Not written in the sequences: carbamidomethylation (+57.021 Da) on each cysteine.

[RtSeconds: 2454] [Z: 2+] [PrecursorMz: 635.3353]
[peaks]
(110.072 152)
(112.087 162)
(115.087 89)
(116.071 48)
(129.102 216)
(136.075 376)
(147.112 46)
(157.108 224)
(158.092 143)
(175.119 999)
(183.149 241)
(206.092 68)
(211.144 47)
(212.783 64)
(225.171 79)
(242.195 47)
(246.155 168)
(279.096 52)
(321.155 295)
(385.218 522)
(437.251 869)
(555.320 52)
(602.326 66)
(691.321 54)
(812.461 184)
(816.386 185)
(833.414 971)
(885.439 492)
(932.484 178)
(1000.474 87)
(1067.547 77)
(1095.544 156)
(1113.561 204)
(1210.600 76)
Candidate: RIDAVYDVYR (99%)
Modified residues: none; Mass error: +3.7 ppm; Backbone bonds with an ion: 7 of 9; Stretches of unproven order: A4-V5, Y6-D7
Labelled peaks: 175.119 (y1); 437.251 (y3); 885.439 (y7); 1000.474 (y8); 1113.561 (y9); 385.218 (b3); 555.320 (b5); 833.414 (b7); 932.484 (b8); 1095.544 (b9); 157.108 (y1-H2O); 158.092 (y1-NH3); 321.155 (y2-NH3); 816.386 (b7-NH3); 242.195 (a2); 1067.547 (a9); 279.096 (YD internal); 112.087 (immonium R-NH3); 136.075 (immonium Y)

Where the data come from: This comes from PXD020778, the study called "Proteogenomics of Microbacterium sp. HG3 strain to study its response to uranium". Species: Microbacterium sp. Sample conditions: strain: HG3. Protease for the digest: trypsin. The mass spectrometer used for acquisition was Q Exactive HF.